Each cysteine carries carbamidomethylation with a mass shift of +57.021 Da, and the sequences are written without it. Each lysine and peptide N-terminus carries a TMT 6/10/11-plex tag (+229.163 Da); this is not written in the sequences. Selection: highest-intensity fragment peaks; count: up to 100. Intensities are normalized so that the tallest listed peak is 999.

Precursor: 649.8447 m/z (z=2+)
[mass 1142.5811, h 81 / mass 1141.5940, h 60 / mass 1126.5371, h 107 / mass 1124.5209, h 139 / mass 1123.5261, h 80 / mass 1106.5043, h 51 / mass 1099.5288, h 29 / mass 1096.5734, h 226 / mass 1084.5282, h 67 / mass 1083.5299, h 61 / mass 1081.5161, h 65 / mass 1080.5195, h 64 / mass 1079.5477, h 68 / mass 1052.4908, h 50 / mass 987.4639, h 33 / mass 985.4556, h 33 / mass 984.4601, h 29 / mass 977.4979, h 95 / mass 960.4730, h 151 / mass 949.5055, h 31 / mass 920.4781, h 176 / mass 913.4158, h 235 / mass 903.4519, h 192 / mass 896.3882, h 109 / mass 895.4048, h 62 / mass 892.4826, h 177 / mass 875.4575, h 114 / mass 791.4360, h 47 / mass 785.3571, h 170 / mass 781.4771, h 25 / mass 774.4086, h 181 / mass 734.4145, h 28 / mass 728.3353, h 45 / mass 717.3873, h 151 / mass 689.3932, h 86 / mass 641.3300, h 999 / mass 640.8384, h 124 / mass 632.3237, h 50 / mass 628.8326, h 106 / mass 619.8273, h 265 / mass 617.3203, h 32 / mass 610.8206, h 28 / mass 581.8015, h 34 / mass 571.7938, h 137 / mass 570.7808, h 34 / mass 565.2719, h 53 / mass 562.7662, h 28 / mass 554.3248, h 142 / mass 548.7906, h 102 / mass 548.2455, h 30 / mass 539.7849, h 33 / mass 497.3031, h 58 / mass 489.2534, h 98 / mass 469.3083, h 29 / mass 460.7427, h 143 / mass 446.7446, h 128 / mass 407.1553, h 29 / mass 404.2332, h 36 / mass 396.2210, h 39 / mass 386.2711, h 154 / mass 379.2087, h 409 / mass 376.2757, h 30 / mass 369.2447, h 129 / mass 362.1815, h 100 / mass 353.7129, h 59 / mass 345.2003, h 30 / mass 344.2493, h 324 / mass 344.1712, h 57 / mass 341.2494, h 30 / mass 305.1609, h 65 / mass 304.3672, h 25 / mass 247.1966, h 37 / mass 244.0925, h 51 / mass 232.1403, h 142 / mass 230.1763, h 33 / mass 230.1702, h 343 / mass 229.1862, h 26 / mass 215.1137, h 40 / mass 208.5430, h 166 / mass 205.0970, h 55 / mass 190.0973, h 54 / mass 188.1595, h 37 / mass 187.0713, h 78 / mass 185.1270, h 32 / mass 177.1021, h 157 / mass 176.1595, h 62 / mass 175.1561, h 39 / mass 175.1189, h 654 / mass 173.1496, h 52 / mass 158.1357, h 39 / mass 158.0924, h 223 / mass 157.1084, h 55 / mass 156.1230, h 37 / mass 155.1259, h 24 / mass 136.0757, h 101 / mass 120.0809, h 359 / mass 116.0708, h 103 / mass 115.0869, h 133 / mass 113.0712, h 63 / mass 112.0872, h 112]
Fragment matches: 175.1189 -> y1; 379.2087 -> y3; 565.2719 -> y5; 728.3353 -> y6; 785.3571 -> y7; 913.4158 -> y8; 386.2711 -> b1; 734.4145 -> b4; 791.4360 -> b5; 396.2210 -> b5^2; 920.4781 -> b6; 460.7427 -> b6^2; 977.4979 -> b7; 489.2534 -> b7^2; 157.1084 -> y1-H2O; 158.0924 -> y1-NH3; 305.1609 -> y2-NH3; 362.1815 -> y3-NH3; 548.2455 -> y5-NH3; 895.4048 -> y8-H2O; 896.3882 -> y8-NH3; 497.3031 -> b2-NH3; 554.3248 -> b3-NH3; 717.3873 -> b4-NH3; 774.4086 -> b5-NH3; 903.4519 -> b6-NH3; 960.4730 -> b7-NH3; 892.4826 -> a6; 949.5055 -> a7; 640.8384 -> prec-H2O^2; 641.3300 -> prec-NH3^2; 177.1021 -> int. GF-CO; 187.0713 -> int. GE; 205.0970 -> int. GF; 244.0925 -> int. GEG; 407.1553 -> int. GYGE; 112.0872 -> immonium R-NH3; 120.0809 -> immonium F; 136.0757 -> immonium Y; 230.1702 -> cleaved tag
First choice: RQGYGEGFR
Confidence: 99%
Chemical formula: C54[13C]4H88N17[15N]O16
Mass error: +1.4 ppm
Explained intensity: 60%
Order taken from the database: none

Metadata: Sample from Homo sapiens. Conditions of this sample: run type: fraction series; material: cells; fraction: 2. The enzyme used for digestion was trypsin. Data were collected with HCD fragmentation on Q Exactive HF.